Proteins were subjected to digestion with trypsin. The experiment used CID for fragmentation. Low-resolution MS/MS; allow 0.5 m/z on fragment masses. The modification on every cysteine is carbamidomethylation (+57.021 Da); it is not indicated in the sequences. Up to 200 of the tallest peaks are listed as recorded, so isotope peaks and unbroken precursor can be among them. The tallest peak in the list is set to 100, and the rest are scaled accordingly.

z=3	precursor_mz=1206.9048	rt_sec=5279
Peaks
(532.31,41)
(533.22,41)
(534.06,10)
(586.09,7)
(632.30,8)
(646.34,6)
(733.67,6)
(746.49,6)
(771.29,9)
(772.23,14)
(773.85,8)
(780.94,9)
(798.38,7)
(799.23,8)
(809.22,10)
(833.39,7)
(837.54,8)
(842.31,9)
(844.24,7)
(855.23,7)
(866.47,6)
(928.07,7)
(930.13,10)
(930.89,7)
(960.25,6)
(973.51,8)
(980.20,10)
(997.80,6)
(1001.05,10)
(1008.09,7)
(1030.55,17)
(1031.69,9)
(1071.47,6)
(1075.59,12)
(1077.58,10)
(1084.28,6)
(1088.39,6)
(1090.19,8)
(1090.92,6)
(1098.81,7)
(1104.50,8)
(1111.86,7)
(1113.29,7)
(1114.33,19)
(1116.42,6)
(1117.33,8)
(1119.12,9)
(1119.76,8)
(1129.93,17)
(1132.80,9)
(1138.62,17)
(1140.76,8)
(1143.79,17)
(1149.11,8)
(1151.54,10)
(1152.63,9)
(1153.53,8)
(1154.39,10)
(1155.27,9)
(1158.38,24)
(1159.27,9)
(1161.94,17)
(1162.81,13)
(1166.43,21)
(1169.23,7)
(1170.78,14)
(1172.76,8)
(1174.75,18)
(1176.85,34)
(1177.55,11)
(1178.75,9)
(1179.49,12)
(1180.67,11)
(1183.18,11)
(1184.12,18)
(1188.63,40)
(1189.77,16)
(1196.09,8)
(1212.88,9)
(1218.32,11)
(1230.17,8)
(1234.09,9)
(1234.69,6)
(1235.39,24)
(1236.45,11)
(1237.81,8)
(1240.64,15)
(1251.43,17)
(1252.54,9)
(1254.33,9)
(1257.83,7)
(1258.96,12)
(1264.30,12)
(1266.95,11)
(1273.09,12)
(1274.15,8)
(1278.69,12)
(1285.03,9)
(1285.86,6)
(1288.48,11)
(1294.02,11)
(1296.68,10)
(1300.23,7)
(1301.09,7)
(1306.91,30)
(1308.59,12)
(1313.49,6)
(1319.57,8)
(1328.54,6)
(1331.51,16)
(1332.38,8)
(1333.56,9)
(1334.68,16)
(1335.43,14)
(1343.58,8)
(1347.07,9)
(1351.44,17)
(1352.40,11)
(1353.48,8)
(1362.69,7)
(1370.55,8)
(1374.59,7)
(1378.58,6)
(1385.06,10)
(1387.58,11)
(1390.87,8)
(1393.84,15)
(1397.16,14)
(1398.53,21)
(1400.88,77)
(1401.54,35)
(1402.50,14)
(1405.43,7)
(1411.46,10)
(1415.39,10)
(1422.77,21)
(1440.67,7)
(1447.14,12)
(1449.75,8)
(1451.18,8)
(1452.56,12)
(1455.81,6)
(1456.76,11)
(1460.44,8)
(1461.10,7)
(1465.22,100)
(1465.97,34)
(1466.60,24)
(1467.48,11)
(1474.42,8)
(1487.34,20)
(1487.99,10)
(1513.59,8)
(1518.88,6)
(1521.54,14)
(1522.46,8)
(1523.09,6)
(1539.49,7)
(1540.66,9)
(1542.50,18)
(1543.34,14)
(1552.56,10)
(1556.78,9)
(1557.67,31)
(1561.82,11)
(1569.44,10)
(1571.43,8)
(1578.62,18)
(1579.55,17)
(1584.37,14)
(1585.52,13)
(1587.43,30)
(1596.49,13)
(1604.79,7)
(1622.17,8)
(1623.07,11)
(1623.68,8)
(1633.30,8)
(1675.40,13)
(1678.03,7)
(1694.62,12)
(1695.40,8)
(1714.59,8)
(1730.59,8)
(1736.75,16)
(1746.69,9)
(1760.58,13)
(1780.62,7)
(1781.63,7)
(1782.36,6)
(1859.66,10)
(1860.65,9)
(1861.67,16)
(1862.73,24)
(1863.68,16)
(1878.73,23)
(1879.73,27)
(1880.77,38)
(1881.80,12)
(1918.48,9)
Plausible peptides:
* TYLQALPYFDRLDYVSMMCNEQAYSIAVEK (prob. 65%)
* TYLQALPYFDRLDYVSMMCNEQAYSLAVEK (prob. 35%)
Observed mass: 3617.693 Da
Matched peaks for the leading candidate:
mz,ion
646.34,y6
1251.43,y11
1411.46,y12
1542.50,y13
1335.43,y22 2+
1465.22,y24 2+
1557.67,y26 2+
1678.03,y28 2+
930.13,b15 2+
973.51,b16 2+
1104.50,b18 2+
1487.34,b24 2+
1587.43,b26 2+
1623.07,b27 2+
1736.75,b29 2+
1234.69,y11-NH3
1252.54,y11 isotope
1543.34,y13 isotope